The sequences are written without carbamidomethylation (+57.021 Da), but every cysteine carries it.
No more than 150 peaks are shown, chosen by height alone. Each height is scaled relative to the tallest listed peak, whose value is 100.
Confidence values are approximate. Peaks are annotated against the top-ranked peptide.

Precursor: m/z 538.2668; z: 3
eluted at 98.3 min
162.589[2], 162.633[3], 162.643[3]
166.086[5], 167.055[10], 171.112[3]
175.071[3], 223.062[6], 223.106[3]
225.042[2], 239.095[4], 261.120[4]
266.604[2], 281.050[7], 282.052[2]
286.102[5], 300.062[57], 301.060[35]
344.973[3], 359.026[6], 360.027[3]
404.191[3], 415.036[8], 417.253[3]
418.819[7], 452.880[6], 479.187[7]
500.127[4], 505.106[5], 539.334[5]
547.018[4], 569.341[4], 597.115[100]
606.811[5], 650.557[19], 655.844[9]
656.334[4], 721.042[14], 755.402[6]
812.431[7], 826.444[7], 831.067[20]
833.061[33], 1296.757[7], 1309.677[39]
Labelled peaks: y11 at 1309.677 | y6 at 826.444 | b3-H2O at 286.102 | y10²⁺ at 606.811 | y4 at 569.341 | a2 at 175.071
Best candidate: DSTPASEVQEFFKK
Assignment confidence: 0.90
Competing matches: -
Modifications: none | Elemental formula: C72H109N17O25 | Monoisotopic mass: 1611.7781 Da | Share of listed intensity explained: 13% | Backbone bonds with an ion: 4 of 13 | Protein: Protein disulfide-isomerase A4 (pdia4, A0A6P6J8P5) | Position in protein: 375-388 | Measured neutral mass: 1611.779 Da | Residues whose order the peaks leave open: D1-T3, A5-V8, Q9-E10, F11-K14

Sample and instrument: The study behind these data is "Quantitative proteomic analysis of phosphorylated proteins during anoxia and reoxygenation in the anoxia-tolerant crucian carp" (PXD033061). Material from Carassius carassius was analysed. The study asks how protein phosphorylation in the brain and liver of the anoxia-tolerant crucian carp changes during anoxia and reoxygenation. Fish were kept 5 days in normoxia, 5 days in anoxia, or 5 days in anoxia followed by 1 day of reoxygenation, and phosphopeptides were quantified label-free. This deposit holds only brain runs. The sample: material: brain; extract: phosphopeptides (TiO2 enrichment). Proteins were subjected to digestion with trypsin. Mass spectrometer used: Q Exactive.